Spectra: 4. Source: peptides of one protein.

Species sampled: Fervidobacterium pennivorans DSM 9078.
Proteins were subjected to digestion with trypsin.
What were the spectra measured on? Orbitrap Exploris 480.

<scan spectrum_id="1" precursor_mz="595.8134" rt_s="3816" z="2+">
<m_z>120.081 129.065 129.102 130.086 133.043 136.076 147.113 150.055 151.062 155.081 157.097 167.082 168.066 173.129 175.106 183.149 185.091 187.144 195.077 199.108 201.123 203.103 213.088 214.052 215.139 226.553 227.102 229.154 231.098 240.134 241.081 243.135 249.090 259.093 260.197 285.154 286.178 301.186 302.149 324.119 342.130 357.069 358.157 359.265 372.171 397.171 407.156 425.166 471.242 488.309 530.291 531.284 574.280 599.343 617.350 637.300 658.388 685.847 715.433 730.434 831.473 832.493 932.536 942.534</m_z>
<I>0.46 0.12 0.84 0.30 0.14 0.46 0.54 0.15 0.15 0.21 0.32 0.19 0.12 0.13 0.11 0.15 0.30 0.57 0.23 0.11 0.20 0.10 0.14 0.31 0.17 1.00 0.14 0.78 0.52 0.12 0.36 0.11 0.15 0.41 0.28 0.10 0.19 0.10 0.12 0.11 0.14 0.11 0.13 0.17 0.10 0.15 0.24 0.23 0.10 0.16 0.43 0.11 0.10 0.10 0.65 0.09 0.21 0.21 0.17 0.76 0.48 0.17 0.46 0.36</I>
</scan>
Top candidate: EETTLEEVLK (confidence 0.99)
Annotated peaks: y1-H2O at 129.102; y1-NH3 at 130.086; y1 at 147.113; a2 at 231.098; b2-H2O at 241.081; b2 at 259.093; y2 at 260.197; b3-H2O at 342.130; y3 at 359.265; internal LEEV at 471.242; y4 at 488.309; y9 2+ at 531.284; y5-H2O at 599.343; y5 at 617.350; y6 at 730.434; y7 at 831.473; y8 at 932.536

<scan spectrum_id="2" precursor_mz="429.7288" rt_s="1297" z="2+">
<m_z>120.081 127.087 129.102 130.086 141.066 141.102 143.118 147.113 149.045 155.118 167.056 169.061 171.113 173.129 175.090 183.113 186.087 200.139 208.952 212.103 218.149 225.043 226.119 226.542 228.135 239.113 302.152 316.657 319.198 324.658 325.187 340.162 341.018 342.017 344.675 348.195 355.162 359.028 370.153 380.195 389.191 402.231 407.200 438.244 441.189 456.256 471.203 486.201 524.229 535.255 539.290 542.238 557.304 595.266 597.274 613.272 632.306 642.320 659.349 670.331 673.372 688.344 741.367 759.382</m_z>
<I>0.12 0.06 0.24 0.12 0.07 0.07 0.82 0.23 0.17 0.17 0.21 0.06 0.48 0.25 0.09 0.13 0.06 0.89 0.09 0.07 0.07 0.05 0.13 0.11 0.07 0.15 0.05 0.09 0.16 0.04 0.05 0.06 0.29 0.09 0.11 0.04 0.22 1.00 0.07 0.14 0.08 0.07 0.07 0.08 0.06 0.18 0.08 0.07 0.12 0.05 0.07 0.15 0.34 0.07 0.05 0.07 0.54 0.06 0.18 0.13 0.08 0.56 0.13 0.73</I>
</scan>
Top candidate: VAMTHTAK (confidence 0.99)
Annotated peaks: y1-H2O at 129.102; y1-NH3 at 130.086; a2 at 143.118; y1 at 147.113; b2 at 171.113; y2-H2O at 200.139; y2 at 218.149; b3 at 302.152; y3 at 319.198; internal THT at 340.162; y6 2+ at 344.675; internal MTH at 370.153; y7 2+ at 380.195; y4-H2O at 438.244; internal AMTH at 441.189; y4 at 456.256; internal MTHT at 471.203; y5-H2O at 539.290; y5 at 557.304; y6-H2O at 670.331; y6 at 688.344; y7-H2O at 741.367; y7 at 759.382

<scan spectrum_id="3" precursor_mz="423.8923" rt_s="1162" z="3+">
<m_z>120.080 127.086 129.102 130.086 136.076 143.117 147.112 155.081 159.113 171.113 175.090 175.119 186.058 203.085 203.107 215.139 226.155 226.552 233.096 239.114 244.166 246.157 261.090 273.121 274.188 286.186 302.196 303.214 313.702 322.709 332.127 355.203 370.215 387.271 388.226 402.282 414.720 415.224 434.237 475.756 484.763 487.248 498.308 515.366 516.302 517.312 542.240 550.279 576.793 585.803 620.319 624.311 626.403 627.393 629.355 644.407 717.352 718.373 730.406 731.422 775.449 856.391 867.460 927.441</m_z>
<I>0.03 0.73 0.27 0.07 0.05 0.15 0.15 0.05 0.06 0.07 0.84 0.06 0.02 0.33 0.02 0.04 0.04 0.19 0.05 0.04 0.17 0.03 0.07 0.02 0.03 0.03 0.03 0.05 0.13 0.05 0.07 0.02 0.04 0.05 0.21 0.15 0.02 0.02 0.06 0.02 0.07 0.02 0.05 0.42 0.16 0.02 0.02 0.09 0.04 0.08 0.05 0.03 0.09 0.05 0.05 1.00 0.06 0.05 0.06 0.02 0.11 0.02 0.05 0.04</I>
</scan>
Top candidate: VAMTHTAKGEPK (confidence 0.99)
Annotated peaks: y1-H2O at 129.102; y1-NH3 at 130.086; a2 at 143.117; y1 at 147.112; b2 at 171.113; y2-H2O at 226.155; y2 at 244.166; y3-H2O at 355.203; y8 2+ at 434.237; y9-H2O 2+ at 475.756; y9 2+ at 484.763; y10 2+ at 550.279; y11-H2O 2+ at 576.793; y11 2+ at 585.803; y6 at 629.355; y7 at 730.406; y8 at 867.460

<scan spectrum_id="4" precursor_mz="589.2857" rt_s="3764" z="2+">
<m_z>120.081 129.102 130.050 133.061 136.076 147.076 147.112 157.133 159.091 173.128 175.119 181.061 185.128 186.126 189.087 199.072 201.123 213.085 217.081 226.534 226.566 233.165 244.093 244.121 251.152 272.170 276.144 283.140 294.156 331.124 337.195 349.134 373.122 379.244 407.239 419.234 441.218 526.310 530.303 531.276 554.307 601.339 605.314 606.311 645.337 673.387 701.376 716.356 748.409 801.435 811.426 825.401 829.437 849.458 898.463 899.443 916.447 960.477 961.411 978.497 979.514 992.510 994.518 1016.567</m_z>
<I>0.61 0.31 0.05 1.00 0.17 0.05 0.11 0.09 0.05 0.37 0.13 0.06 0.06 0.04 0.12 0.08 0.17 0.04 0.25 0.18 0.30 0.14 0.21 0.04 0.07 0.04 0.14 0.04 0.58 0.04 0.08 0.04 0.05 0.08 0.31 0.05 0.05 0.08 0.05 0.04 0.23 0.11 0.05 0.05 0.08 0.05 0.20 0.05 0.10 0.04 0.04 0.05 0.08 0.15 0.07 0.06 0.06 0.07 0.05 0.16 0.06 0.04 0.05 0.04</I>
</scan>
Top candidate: GVHIFFQSEN (confidence 0.99)
Annotated peaks: imm(F) at 120.081; a2 at 129.102; y1 at 133.061; internal SE-CO at 189.087; internal SE-H2O at 199.072; internal SE at 217.081; y2-H2O at 244.093; internal HI at 251.152; b3-H2O at 276.144; b3 at 294.156; y3-H2O at 331.124; y3 at 349.134; a4 at 379.244; b4 at 407.239; a5 at 526.310; b5 at 554.307; b6 at 701.376; a7 at 801.435; b7-H2O at 811.426; b7 at 829.437; b8-H2O at 898.463; b8-NH3 at 899.443

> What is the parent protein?
3-oxoacid CoA-transferase, B subunit (Ferpe_0537, H9UAY2).

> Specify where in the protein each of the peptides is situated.
GVHIFFQSEN (40-49), VAMTHTAK (142-149), VAMTHTAKGEPK (142-153), EETTLEEVLK (192-201).

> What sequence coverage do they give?
Covered: 32 of 216 residues = 15%.